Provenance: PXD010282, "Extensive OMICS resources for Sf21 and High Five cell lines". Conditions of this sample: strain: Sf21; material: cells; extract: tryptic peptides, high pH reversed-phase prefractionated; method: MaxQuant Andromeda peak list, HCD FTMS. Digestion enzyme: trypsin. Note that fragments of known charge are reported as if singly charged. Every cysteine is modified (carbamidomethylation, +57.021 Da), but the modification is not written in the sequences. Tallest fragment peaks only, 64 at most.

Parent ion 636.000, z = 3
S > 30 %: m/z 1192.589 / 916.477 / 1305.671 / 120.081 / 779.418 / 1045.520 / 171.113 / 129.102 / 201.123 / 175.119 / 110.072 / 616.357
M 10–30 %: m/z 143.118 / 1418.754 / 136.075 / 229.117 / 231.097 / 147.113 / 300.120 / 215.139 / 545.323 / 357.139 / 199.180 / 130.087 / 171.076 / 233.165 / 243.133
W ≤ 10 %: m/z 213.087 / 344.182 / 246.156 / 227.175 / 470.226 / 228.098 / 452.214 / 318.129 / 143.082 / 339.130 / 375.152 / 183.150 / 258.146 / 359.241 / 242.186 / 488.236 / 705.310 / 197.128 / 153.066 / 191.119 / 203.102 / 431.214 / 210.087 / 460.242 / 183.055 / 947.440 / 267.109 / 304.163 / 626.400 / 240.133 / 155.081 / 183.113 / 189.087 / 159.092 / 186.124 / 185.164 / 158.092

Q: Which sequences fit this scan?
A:
* IGSTELLFEHYAWIAR	secure

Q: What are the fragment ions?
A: [(110.072, "imm. H"), (120.081, "imm. F"), (136.075, "imm. Y"), (143.118, "a2"), (158.092, "y1-NH3"), (159.092, "imm. W"), (171.076, "internal ST-H2O"), (171.113, "b2"), (175.119, "y1"), (189.087, "internal ST"), (199.180, "internal LL-CO"), (203.102, "internal TE-CO"), (213.087, "internal TE-H2O"), (215.139, "internal EL-CO"), (227.175, "internal LL"), (231.097, "internal TE"), (240.133, "b3-H2O"), (243.133, "internal EL"), (246.156, "y2"), (258.146, "b3"), (267.109, "internal EH"), (300.120, "internal STE-H2O"), (318.129, "internal STE"), (344.182, "internal TEL"), (359.241, "y3"), (375.152, "internal GSTE"), (431.214, "internal STEL"), (460.242, "a5"), (470.226, "b5-H2O"), (488.236, "b5"), (545.323, "y4"), (616.357, "y5"), (779.418, "y6"), (916.477, "y7"), (1045.520, "y8"), (1192.589, "y9"), (1305.671, "y10"), (1418.754, "y11")]

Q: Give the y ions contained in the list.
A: y1, y2, y3, y4, y5, y6, y7, y8, y9, y10 and y11.